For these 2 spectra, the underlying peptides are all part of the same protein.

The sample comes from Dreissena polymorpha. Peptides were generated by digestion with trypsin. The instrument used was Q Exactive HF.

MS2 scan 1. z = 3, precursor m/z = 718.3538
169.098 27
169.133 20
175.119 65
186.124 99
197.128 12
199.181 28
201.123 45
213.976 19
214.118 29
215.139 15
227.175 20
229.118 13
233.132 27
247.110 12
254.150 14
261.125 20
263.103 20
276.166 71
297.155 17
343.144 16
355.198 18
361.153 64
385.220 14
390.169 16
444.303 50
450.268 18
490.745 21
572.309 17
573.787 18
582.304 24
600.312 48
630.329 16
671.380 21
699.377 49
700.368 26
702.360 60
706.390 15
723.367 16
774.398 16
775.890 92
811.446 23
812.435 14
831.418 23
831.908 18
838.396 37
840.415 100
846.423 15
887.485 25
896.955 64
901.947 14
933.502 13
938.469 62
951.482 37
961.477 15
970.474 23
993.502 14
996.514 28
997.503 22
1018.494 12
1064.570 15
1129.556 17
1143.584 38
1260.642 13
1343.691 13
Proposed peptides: {"NVM(+15.99)IEFGSLSC(+57.02)APTADLRR": "confident"}
Ions assigned: {"internal AP": 169.098, "y1": 175.119, "a2": 186.124, "internal SL": 201.123, "b2": 214.118, "internal DL": 229.118, "internal M(+15.99)I-CO": 233.132, "internal VM(+15.99)": 247.110, "internal M(+15.99)I": 261.125, "b3-CH4SO": 297.155, "b3-H2O": 343.144, "b3": 361.153, "internal DLR": 385.220, "internal M(+15.99)IE": 390.169, "y3": 444.303, "y10++": 573.787, "y11++": 630.329, "y13++": 702.360, "y14++": 775.890, "y7-NH3": 811.446, "y15++": 840.415, "y16++": 896.955, "y17-CH4SO++": 938.469, "y17++": 970.474}

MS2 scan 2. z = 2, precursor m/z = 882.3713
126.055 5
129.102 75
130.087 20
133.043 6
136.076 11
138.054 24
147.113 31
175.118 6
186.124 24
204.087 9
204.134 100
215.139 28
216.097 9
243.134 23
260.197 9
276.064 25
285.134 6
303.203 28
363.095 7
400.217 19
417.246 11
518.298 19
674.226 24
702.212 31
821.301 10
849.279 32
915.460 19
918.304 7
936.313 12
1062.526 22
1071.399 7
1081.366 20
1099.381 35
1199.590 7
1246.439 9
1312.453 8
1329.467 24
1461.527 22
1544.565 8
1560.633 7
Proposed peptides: {"C(+57.02)DSPNNYTM(+15.99)FTNVGK": "confident"}
Ions assigned: {"y1-H2O": 129.102, "y1-NH3": 130.087, "a1": 133.043, "imm Y": 136.076, "y1": 147.113, "y2-H2O": 186.124, "y2": 204.134, "internal TN": 216.097, "b2": 276.064, "y3": 303.203, "b3": 363.095, "y4-NH3": 400.217, "y4": 417.246, "y5": 518.298, "b9-H2O": 1081.366, "b9": 1099.381, "b10": 1246.439, "b11-H2O": 1329.467, "b12": 1461.527, "b13": 1560.633}

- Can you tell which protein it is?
  Uncharacterized protein (DPMN_121836, A0A9D4GNJ1).

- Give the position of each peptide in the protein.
  NVMIEFGSLSCAPTADLRR (237-255), CDSPNNYTMFTNVGK (405-419).

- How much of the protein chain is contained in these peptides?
  8%, that is 34 of 442 residues.